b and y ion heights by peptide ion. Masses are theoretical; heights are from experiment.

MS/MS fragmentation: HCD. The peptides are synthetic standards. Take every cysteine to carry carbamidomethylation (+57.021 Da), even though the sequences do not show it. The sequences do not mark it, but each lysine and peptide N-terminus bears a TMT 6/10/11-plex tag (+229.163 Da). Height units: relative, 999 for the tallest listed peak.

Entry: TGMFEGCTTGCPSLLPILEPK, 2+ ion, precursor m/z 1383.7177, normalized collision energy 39
331.218 40 b1
376.276 110 y1
388.239 60 b2
473.328 999 y2
519.280 100 b3
602.371 110 y3
666.348 90 b4
715.455 100 y4
795.391 140 b5
852.412 60 b6
925.592 220 y6
1012.443 70 b7
1038.676 30 y7
1113.491 50 b8
1214.538 50 b9
1271.560 50 b10
1335.845 20 y10
1431.590 90 b11
1615.675 20 b13
1728.759 20 b14
1841.843 10 b15

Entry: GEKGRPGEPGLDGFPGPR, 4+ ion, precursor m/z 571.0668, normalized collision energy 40
175.119 280 y1
213.627 190 y4^2+
272.172 100 y2
287.192 40 b1
329.193 200 y3
329.543 50 b5^3+
361.894 20 b6^3+
380.901 50 b7^3+
387.250 100 b3^2+
415.760 70 b4^2+
416.234 80 b2
423.915 330 b8^3+
426.246 929 y4
456.266 50 b9^3+
475.273 180 b10^3+
493.811 50 b5^2+
506.764 60 y10^2+
512.968 70 b11^3+
551.310 629 b12^3+
570.318 470 b13^3+
573.314 80 y5
619.340 130 b14^3+
622.678 30 y16^3+
630.336 999 y6
635.369 170 b8^2+
651.691 10 b15^3+
670.698 40 b16^3+
683.896 30 b9^2+
703.049 80 b17^3+
712.407 230 b10^2+
745.363 360 y7
768.949 50 b11^2+
826.462 350 b12^2+
830.514 20 b4
854.973 450 b13^2+
858.447 110 y8
915.468 240 y9
928.507 100 b14^2+
1012.521 450 y10
1141.564 20 y11
1295.638 100 y13

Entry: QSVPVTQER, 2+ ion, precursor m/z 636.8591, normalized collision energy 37
175.119 529 y1
304.162 60 y2
358.229 370 b1
432.220 50 y3
445.261 529 b2
533.268 60 y4
544.329 999 b3
632.336 20 y5
641.382 100 b4
729.389 799 y6
740.450 420 b5
828.457 170 y7
841.498 200 b6
915.489 669 y8
969.557 90 b7
1098.599 250 b8

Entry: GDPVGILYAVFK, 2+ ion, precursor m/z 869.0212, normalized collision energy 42
287.192 90 b1
376.276 210 y1
402.219 999 b2
499.271 70 b3
523.344 240 y2
570.355 110 y8^2+
598.340 100 b4
622.413 110 y3
655.361 280 b5
693.450 90 y4
768.445 190 b6
856.513 70 y5
881.529 130 b7
969.597 50 y6
1044.593 60 b8
1115.630 60 b9
1139.703 20 y8
1214.698 10 b10
1335.824 30 y10

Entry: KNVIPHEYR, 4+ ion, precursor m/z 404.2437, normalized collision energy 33
175.119 70 y1
294.218 30 b1^2+
302.646 80 y4^2+
338.182 160 y2
351.172 100 y5^2+
351.239 500 b2^2+
383.250 20 b6^3+
400.773 999 b3^2+
426.264 10 b7^3+
457.315 440 b4^2+
467.225 200 y3
505.842 10 b5^2+
604.284 130 y4
701.337 240 y5

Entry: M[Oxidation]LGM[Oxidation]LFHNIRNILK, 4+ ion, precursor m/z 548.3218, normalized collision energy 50
376.276 999 y1
377.206 809 b1
412.929 80 y8^3+
436.798 100 y5^2+
489.360 709 y2
490.290 210 b2
493.340 170 y6^2+
547.311 699 b3
550.361 589 y7^2+
602.444 150 y3
618.891 509 y8^2+
692.425 250 y9^2+
694.347 130 b4
716.487 270 y4
748.967 40 y10^2+
807.431 30 b5
1099.715 40 y7

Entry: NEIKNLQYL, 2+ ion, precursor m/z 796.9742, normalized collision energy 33
295.165 30 y2
344.213 60 b1
423.224 10 y3
472.302 70 b4^2+
473.256 120 b2
529.324 190 b5^2+
585.866 290 b6^2+
649.895 999 b7^2+
731.427 420 b8^2+
943.598 20 b4
1007.609 50 y6
1057.641 30 b5
1120.693 40 y7
1170.725 30 b6
1249.735 30 y8
1298.783 20 b7

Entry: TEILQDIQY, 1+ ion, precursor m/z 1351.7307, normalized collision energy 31
331.218 50 b1
460.260 310 b2
573.345 370 b3
686.429 330 b4
814.487 220 b5
929.514 999 b6
1042.598 230 b7
1170.657 140 b8

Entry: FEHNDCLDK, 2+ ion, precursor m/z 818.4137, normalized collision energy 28
376.276 999 y1
377.239 100 b1
491.303 80 y2
506.281 430 b2
565.777 90 y7^2+
643.340 190 b3
757.383 90 b4
764.417 490 y4
872.410 440 b5
879.444 100 y5
993.487 180 y6
1130.546 190 y7
1259.589 140 y8
1260.552 589 b8

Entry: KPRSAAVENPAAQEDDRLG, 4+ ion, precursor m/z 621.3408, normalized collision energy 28
345.224 40 y3
416.693 20 y7^2+
433.271 30 b8^3+
452.212 10 y8^2+
460.251 60 y4
471.286 450 b9^3+
503.637 90 b10^3+
527.316 110 b11^3+
536.257 70 y10^2+
550.995 20 b12^3+
575.278 80 y5
584.882 20 b7^2+
593.681 10 b13^3+
649.403 140 b8^2+
704.321 130 y6
706.425 999 b9^2+
754.951 20 b10^2+
790.470 100 b11^2+
825.988 70 b12^2+
832.380 140 y7
903.417 270 y8
974.454 40 y9
1071.506 20 y10

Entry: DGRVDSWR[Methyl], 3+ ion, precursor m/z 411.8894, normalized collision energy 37
189.135 569 y1
231.627 10 y3^2+
279.664 250 b3^2+
329.198 20 b4^2+
345.197 450 b1
375.214 160 y2
386.711 579 b5^2+
402.219 170 b2
416.725 50 y6^2+
430.227 120 b6^2+
445.236 999 y7^2+
462.246 729 y3
523.267 40 b7^2+
577.273 500 y4
676.341 200 y5